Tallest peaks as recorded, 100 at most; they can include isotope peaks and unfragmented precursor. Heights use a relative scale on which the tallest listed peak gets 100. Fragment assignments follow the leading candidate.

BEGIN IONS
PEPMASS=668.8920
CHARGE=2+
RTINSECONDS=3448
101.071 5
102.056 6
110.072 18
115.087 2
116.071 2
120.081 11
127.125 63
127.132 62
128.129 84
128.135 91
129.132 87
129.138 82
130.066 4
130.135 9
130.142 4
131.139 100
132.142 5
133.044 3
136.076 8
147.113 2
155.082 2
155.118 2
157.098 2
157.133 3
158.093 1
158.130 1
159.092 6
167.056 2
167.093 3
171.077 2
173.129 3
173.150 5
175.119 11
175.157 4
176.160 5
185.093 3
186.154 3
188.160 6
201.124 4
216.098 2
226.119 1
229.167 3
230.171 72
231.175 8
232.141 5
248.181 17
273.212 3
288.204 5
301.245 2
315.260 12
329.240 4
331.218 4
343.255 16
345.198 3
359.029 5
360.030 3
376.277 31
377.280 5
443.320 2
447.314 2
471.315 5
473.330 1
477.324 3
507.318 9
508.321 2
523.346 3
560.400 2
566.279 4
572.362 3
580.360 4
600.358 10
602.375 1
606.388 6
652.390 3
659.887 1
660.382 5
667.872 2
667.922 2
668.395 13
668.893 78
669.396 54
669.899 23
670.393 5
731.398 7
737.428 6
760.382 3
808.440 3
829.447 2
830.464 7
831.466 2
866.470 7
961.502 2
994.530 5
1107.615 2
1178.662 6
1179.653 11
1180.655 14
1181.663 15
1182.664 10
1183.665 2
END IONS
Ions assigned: 376.277 (y1 +K[TMT6plex]), 507.318 (y2 +M), 606.388 (y3 +V), 737.428 (y4 +M), 866.470 (y5 +E), 994.530 (y6 +Q), 343.255 (b1 +[TMT6plex]-L), 471.315 (b2 +Q), 600.358 (b3 +E), 731.398 (b4 +M), 830.464 (b5 +V), 961.502 (b6 +M), 315.260 (a1), 443.320 (a2), 572.362 (a3), 659.887 (prec-H2O^2+), 660.382 (prec-NH3^2+), 668.893 (prec^2+), 101.071 (imm(Q)), 102.056 (imm(E)), 230.171 (tag ion), 127.125 (tag reporter), 127.132 (tag reporter), 128.129 (tag reporter), 128.135 (tag reporter), 129.132 (tag reporter), 129.138 (tag reporter), 130.135 (tag reporter), 130.142 (tag reporter), 131.139 (tag reporter), 132.142 (tag reporter isotope), 231.175 (tag ion isotope), 377.280 (y1 isotope), 508.321 (y2 isotope), 669.396 (prec^2+ isotope), 669.899 (prec^2+ 2nd isotope), 831.466 (b5 isotope)
Matches:
#1 [TMT6plex]-LQEMVMK[TMT6plex] (0.99)
Mods: a TMT 6/10/11-plex tag on the N-terminus and a TMT 6/10/11-plex tag on K7
Formula: C53[13C]8H107N11[15N]2O15S2
Theoretical neutral mass: 1335.7660 Da
Precursor mass error: +2.6 ppm
Cleavages seen: 6 of 6
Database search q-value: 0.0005
Protein match: VPS37B subunit of ESCRT-I b (VPS37B, I3KGG6)
Protein positions: 157-163
Species: Oreochromis niloticus
Precursor neutral mass: 1335.769 Da
Stretches of unproven order: none

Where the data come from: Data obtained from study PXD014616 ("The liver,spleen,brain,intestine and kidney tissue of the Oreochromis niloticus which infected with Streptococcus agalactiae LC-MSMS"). The sample was obtained from Oreochromis niloticus niloticus. Nile tilapia were infected with a virulent Streptococcus agalactiae strain (HN016) or its attenuated passage-derived strain (YM001), alongside uninfected controls, to study how the pathogen causes acute meningitis. Host tissues were analysed by TMT-labelled quantitative proteomics with high-pH peptide fractionation. Recorded for this sample: fraction: 5. The protease here was trypsin. Tandem mass spectra were obtained on Q Exactive by means of HCD fragmentation.